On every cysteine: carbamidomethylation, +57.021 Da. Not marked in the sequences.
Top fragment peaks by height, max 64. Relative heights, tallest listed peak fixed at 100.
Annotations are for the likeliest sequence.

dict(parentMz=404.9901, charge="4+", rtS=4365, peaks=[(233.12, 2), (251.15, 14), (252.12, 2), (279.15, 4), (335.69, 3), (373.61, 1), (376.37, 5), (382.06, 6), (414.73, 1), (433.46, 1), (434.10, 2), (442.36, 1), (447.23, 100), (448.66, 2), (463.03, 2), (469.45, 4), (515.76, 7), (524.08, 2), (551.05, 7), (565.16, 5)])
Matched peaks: a(2) 251.15; b(2) 279.15; y(12)(3+) 447.23; y(10)(2+) 565.16
Suggested sequence: DYPIVGISKVERLK
Confidence in the match: 0.90
Close rivals: none close
Mass error: +1.0 ppm
Bonds covered: 2 of 13
Protein: Putative aryl-alcohol dehydrogenase C977.14c (SPAC977.14c, Q9P7U2)
Order not shown by the fragments: D1-Y2, P3-I4, V5-K14

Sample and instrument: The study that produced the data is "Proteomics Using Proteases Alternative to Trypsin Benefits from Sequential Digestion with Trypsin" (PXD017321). Source species: Schizosaccharomyces pombe OY26. Recorded for this sample: strain: oy26; material: whole cell lysate; extract: in-gel digest with AspN. The peptides come from proteins digested with Asp-N. Instrument used: LTQ Orbitrap Elite. Fragmentation used: CID. Fragments were measured at unit resolution, so match them within 0.5 m/z.